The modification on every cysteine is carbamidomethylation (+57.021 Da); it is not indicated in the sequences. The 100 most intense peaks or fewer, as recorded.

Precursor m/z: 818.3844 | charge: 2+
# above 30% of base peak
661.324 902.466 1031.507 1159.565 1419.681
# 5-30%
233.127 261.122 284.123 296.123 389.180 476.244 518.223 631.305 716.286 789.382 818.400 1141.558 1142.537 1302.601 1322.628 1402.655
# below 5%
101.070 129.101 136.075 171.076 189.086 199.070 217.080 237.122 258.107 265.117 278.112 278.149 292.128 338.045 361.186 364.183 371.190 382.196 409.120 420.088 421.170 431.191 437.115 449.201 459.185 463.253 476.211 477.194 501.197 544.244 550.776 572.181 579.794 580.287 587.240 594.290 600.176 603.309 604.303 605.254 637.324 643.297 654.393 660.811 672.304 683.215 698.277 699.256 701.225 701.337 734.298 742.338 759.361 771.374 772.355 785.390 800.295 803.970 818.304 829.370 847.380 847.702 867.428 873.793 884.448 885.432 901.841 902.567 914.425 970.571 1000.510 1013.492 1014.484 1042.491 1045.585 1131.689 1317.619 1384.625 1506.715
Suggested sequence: ESPYQELQGQRSDV [0.99]
PTMs: none; Elemental formula: C68H106N20O27; Calculated monoisotopic mass: 1634.7536 Da; Intensity explained: 82%; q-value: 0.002; Protein match: TYRO protein tyrosine kinase-binding protein (TYROBP, O43914); Observed mass: 1634.754 Da; Residues whose order the peaks leave open: R11-V14
Fragment matches: 476.244 y4, 604.303 y5, 661.324 y6, 789.382 y7, 902.466 y8, 1031.507 y9, 1159.565 y10, 580.287 y10^2, 1322.628 y11, 1419.681 y12, 1506.715 y13, 217.080 b2, 477.194 b4, 605.254 b5, 734.298 b6, 847.380 b7, 771.374 y7-H2O, 772.355 y7-NH3, 884.448 y8-H2O, 885.432 y8-NH3, 1013.492 y9-H2O, 1014.484 y9-NH3, 1141.558 y10-H2O, 1142.537 y10-NH3, 1402.655 y12-NH3, 701.337 y12-H2O^2, 199.070 b2-H2O, 296.123 b3-H2O, 459.185 b4-H2O, 587.240 b5-H2O, 716.286 b6-H2O, 829.370 b7-H2O, 189.086 a2, 449.201 a4, 233.127 PY-CO internal, 258.107 QE internal, 261.122 PY internal, 292.128 YQ internal, 371.190 QEL internal, 389.180 PYQ internal, 421.170 YQE internal, 476.211 SPYQ internal, 518.223 PYQE internal, 631.305 PYQEL internal, 759.361 PYQELQ internal, 101.070 Q immonium, 136.075 Y immonium

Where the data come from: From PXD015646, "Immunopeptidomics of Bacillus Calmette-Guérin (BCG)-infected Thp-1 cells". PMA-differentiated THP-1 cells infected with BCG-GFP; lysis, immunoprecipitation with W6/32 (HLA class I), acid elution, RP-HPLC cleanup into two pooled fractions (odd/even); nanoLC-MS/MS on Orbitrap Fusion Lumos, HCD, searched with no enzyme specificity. Experimental condition: organism: Homo sapiens infected with Mycobacterium bovis BCG; strain: THP-1; material: macrophage-like cells (PMA-differentiated); treatment: infection with BCG-GFP; extract: HLA class I-bound peptides (W6/32 immunoprecipitation); fraction: pooled odd HPLC fractions. The peptides were not produced by a protease digestion step. The data come from Orbitrap Fusion Lumos.